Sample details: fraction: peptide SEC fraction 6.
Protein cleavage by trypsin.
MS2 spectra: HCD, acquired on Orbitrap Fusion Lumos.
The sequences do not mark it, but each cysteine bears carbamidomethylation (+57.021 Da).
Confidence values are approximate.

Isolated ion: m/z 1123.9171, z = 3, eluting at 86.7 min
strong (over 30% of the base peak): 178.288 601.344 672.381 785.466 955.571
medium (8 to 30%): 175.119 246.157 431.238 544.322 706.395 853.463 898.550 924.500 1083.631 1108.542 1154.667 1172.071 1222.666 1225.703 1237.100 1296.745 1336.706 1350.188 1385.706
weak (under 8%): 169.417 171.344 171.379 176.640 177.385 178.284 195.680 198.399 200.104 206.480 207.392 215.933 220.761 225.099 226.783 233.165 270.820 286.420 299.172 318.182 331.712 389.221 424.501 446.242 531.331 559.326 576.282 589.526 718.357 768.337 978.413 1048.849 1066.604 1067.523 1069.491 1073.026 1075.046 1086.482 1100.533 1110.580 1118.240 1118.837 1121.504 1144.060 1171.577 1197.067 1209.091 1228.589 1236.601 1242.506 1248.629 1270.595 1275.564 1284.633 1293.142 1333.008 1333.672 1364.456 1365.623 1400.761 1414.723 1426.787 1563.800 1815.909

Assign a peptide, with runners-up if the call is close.
FIQGLFFAGQINGTTGYEEAAAQGLLAGLNAAR
Match probability: 99%
Other possibilities: -

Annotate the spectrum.
601.344	y6
955.571	y10
672.381	y7
785.466	y8
1083.631	y11
1154.667	y12
431.238	y4
1222.666	b11
924.500	b8
1225.703	y13
544.322	y5
898.550	y9
175.119	y1
706.395	b6
853.463	b7
246.157	y2
1336.706	b12
1296.745	y14
559.326	b5
446.242	b4
200.104	int. AQ
1066.604	y11-17
299.172	int. IQG
1118.240	precursor-17^3
1815.909	b17
531.331	a5
318.182	int. GLF
389.221	b3
233.165	a2

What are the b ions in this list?
b3, b4, b5, b6, b7, b8, b11, b12 and b17.

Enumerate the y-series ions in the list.
y1, y2, y4, y5, y6, y7, y8, y9, y10, y11, y12, y13 and y14.